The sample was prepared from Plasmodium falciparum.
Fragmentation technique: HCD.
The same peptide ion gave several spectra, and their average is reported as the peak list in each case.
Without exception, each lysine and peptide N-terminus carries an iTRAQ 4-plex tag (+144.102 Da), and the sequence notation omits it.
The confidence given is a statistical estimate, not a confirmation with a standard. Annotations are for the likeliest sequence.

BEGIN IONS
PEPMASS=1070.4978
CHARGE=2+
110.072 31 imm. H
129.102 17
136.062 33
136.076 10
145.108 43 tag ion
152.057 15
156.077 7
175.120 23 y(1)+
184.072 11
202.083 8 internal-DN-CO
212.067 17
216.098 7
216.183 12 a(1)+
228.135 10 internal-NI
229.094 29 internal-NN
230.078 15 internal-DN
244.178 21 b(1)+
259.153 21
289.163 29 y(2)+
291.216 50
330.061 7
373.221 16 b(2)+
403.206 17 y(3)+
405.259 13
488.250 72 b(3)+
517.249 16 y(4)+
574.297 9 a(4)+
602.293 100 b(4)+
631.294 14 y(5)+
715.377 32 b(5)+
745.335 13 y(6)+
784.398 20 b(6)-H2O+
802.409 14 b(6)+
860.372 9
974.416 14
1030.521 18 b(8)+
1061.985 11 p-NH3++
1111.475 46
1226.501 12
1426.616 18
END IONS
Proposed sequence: VEDNISLDHNNNNNNNR (almost certain)
PTMs: only the fixed ones
Formula: C81[13C]3H134N31[15N]O34
Share of listed intensity explained: 65%
Order not fixed by the main ion series: L7-D8, H9-N11